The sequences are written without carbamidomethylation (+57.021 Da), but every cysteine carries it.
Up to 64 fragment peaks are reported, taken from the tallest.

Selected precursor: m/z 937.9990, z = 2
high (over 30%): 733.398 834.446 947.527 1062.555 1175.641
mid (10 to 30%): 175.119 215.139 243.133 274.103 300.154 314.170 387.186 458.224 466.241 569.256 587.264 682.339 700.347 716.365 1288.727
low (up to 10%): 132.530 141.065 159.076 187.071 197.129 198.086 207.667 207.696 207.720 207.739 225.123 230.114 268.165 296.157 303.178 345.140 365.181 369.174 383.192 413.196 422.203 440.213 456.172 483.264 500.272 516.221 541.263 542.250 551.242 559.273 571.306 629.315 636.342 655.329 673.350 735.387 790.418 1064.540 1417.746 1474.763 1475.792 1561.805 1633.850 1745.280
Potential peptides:
  ELASGELIDLTPGLYQR	almost certain, 99%
PTMs: none
Elemental formula: C83H135N21O28
Monoisotopic mass: 1873.9785 Da
Precursor mass error: +2.6 ppm
Matched intensity: 80%
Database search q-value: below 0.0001
Precursor neutral mass: 1873.983 Da
Order not fixed by the main ion series: E1-L2, S4-G5, G13-L14
Fragment annotation:
y1+	175.119
y2+	303.178
y3+	466.241
y5+	636.342
y6+	733.398
y7+	834.446
y8+	947.527
y9+	1062.555
y10+	1175.641
y11+	1288.727
y12+	1417.746
y14+	1561.805
b2+	243.133
b3+	314.170
b5+	458.224
b6+	587.264
b7+	700.347
y6-NH3+	716.365
b2-H2O+	225.123
b3-H2O+	296.157
b4-H2O+	383.192
b5-H2O+	440.213
b6-H2O+	569.256
b7-H2O+	682.339
a2+	215.139
a6+	559.273
int. AS-H2O	141.065
int. AS	159.076
int. GE	187.071
int. PGL	268.165
int. SGE	274.103
int. GEL	300.154
int. ASGE	345.140
int. SGEL	387.186

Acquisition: Digest: trypsin. Which instrument and fragmentation? Q Exactive and HCD.